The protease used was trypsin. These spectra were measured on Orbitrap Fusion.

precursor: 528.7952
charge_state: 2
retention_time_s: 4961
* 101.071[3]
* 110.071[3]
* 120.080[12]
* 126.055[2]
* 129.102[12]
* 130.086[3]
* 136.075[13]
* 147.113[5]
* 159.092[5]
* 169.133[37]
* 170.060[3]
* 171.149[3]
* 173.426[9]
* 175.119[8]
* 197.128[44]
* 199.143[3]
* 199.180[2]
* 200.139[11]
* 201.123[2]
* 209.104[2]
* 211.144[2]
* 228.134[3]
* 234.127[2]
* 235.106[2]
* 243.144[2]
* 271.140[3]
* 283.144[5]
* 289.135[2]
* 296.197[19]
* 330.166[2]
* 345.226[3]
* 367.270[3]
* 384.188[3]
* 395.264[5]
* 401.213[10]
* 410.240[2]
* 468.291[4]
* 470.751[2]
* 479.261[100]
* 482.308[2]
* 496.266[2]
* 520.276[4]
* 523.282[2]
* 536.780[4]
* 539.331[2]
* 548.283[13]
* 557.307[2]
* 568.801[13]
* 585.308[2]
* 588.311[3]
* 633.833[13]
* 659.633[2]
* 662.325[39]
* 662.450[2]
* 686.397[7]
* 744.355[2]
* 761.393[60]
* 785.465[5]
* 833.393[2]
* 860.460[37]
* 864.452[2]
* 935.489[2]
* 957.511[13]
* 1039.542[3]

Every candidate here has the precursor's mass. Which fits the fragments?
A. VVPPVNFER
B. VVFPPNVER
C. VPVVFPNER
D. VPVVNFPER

Option D: VPVVNFPER. Series b and y, matched ions: 7 for A, 4 for B, 9 for C and 11 for D.

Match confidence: secure, 99%
Assignments: 120.080 is F immonium, 169.133 is a2, 171.149 is internal VV-CO, 175.119 is y1, 197.128 is b2, 199.143 is internal VV, 296.197 is b3, 367.270 is a4, 384.188 is y3-NH3, 395.264 is b4, 401.213 is y3, 410.240 is internal PVVN, 470.751 is y8-NH3++, 479.261 is y8++, 520.276 is precursor-NH3++, 548.283 is y4, 557.307 is internal PVVNF, 662.325 is y5, 761.393 is y6, 860.460 is y7, 864.452 is b8-H2O, 957.511 is y8
Likely also present: GGGVVFAPVPR [z=2] - 271.140 is b4, 468.291 is y4, 539.331 is y5, 588.311 is b7, 686.397 is y6, 785.465 is y7